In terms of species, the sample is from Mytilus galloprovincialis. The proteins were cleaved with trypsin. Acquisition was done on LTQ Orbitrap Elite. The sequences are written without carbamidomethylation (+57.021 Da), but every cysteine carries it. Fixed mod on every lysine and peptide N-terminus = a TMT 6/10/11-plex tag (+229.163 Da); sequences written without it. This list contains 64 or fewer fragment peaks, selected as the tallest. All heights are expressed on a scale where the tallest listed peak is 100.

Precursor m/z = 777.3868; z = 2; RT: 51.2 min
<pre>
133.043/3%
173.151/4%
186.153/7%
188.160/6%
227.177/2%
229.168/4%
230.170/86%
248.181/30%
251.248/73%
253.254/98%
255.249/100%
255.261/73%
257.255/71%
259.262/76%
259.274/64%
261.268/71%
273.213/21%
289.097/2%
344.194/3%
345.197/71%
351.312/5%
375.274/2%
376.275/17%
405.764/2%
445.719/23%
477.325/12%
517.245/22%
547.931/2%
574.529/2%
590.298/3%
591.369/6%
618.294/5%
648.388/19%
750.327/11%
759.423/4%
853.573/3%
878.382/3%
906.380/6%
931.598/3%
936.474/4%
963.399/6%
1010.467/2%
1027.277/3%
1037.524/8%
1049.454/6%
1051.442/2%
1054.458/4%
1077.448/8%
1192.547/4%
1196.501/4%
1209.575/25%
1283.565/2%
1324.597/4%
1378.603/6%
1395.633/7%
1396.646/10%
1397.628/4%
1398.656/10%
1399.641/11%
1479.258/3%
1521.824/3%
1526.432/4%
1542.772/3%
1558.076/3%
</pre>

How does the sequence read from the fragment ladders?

Neutral precursor mass: 1552.759 Da, from m/z 777.3868 at charge 2+.

y-ion ladder, read starting at the C-terminus, from H2O plus a proton (19.018):
y1 376.275: +357.257 = K(+229.16)
y2 477.325: +101.050 = T
y3 591.369: +114.044 = N
y4 648.388: +57.019 = G
y6 936.474: +288.086 = perhaps C(+57.02) + Q (order unknown)
y7 1037.524: +101.050 = T
y9 1209.575: +172.051 = perhaps D + G (order unknown)
What is left from the last y ion to MH+: 344.19 = perhaps D, after taking off the terminal +229.16

b fragments, read from the N-terminus, starting with one proton (1.007):
b1 345.197: +344.190 = perhaps D, after taking off the terminal +229.16
b3 517.245: +172.048 = perhaps D + G (order unknown)
b4 618.294: +101.049 = T
b6 906.380: +288.086 = perhaps C(+57.02) + Q (order unknown)
b7 963.399: +57.019 = G
b8 1077.448: +114.049 = N
From: last b ion; to: whole peptide (MH+ - H2O); difference: 458.31 = perhaps K(+229.16) + T (order unknown)

The steps fix [344.190][172.048]T[288.086]GNTK, where a mass stands for residues that they leave open.

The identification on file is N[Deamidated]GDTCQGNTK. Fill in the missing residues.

Gap 344.190 -> [TMT6plex]-N[Deamidated] (344.190)
Gap 172.048 -> GD (172.048)
Gap 288.086 -> C[Carbamidomethyl]Q (288.089)
Its calculated mass is 1552.756 Da, and the precursor gives 1552.759.

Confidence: 0.99
Matched peaks:
mz,ion
376.275,y1
477.325,y2
591.369,y3
648.388,y4
936.474,y6
1037.524,y7
1209.575,y9
345.197,b1
517.245,b3
618.294,b4
906.380,b6
963.399,b7
1077.448,b8
759.423,y5-NH3
1192.547,y9-NH3
590.298,a4
878.382,a6
1049.454,a8
133.043,C(cam) immonium
230.170,intact tag